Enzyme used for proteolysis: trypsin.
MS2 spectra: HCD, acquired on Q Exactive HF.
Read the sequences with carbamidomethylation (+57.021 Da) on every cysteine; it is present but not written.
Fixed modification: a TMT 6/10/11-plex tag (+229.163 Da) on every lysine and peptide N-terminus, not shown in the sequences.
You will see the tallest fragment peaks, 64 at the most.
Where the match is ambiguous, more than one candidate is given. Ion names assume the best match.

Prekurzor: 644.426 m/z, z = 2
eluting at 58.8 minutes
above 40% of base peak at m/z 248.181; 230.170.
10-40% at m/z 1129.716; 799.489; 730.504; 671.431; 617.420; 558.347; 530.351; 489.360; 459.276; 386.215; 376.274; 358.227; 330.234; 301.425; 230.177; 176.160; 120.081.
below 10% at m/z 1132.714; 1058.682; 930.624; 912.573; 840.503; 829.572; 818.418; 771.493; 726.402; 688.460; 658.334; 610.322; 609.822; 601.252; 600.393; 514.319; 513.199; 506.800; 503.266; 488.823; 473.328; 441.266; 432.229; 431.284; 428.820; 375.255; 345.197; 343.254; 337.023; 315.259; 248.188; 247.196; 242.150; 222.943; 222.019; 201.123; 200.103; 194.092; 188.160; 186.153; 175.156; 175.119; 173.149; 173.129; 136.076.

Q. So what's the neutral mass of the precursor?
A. 1286.837 Da, calculated as (m/z − 1.00728) × 2.

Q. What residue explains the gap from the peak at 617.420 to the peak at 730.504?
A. Delta = 113.084; match: leucine or isoleucine (L/I) (residue mass 113.084).

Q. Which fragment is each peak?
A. y1 +K at 376.274, y2 +L at 489.360, y3 +Q at 617.420, y4 +L at 730.504, y5 +V at 829.572, y6 +T at 930.624, b1 +Q at 358.227, b2 +T at 459.276, b3 +V at 558.347, b4 +L at 671.431, b5 +Q at 799.489, b6 +L at 912.573, y3-NH3 at 600.393, b2-H2O at 441.266, a1 at 330.234, a2 at 431.284, a3 at 530.351, a5 at 771.493, tag ion at 230.170

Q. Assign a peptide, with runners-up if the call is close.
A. {"QTVLQLK": "99%"}

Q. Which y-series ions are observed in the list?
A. y1, y2, y3, y4, y5 and y6.